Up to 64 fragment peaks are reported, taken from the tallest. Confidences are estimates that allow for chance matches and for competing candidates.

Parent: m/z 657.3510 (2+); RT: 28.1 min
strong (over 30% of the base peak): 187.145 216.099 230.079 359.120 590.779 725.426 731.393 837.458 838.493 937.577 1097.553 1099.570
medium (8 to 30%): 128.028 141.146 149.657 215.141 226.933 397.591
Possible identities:
#1 TLGKEPVIVNDE (strong)
Modifications: none; Elemental formula: C57H96N14O21; Precursor mass error: +0.0 ppm; Explained intensity: 45%; Bond coverage: 3 of 11; Species: Ferrimicrobium acidiphilum; Neutral mass: 1312.687 Da; Termini: one end was not made by the enzyme; Residues whose order the peaks leave open: T1-L2, G3-V7, I8-V9, N10-E12
Marked peaks: a2 187.145 | b2 215.141 | int. ND 230.079 | y3-H2O 359.120 | b7 725.426 | b9 937.577 | y10 1099.570

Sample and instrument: Sample organism: Ferrimicrobium acidiphilum DSM 19497. Sample details: strain: DSM 19497; material: cells. Enzymatic digestion was performed using trypsin. Fragmentation by HCD; spectra measured on Orbitrap Fusion.